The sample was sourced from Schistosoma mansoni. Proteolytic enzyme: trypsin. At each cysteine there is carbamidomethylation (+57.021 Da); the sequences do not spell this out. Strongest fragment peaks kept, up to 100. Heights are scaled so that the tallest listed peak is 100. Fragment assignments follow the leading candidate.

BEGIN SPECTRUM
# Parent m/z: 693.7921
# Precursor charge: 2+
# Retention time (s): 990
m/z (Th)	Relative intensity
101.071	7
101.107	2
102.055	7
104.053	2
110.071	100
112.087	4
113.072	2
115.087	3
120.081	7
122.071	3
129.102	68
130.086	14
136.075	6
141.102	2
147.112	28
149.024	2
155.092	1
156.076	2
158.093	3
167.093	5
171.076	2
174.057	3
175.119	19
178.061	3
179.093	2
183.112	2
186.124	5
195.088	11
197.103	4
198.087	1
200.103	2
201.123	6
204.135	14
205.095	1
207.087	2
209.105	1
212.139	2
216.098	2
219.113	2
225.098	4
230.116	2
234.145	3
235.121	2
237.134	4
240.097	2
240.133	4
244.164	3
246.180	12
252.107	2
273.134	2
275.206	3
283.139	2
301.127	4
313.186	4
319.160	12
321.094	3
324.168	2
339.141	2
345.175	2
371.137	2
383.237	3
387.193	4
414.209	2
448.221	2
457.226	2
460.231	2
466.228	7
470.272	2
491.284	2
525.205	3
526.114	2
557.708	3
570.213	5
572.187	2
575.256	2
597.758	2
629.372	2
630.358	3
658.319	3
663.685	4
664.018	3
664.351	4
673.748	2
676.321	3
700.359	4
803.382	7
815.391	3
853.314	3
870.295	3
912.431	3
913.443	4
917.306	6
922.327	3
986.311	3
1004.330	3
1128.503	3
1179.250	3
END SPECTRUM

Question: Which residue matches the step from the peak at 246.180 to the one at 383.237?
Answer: Gap 137.057: histidine (H), residue mass 137.059.

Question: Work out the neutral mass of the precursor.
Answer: From (m/z − 1.00728) × 2 we get 1385.570 Da.

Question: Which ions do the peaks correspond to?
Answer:
- 147.112: y1
- 246.180: y2
- 383.237: y3
- 470.272: y4
- 700.359: y6
- 815.391: y7
- 174.057: b1
- 321.094: b2
- 572.187: b4
- 917.306: b7
- 1004.330: b8
- 129.102: y1-H2O
- 130.086: y1-NH3
- 371.137: b3-CH4SO
- 853.314: b7-CH4SO
- 324.168: int(SHV)
- 101.107: imm K
- 102.055: imm E
- 104.053: imm M
- 110.071: imm H

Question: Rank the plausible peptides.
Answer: [Acetyl]-MM[Oxidation]NHDTESHVK - very likely; or [Acetyl]-M[Oxidation]MNHDTESHVK - long shot
Localization is not certain.

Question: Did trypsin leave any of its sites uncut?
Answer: It has none.

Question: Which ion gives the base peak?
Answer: The signal at m/z 110.071 is annotated imm H: the immonium ion of histidine.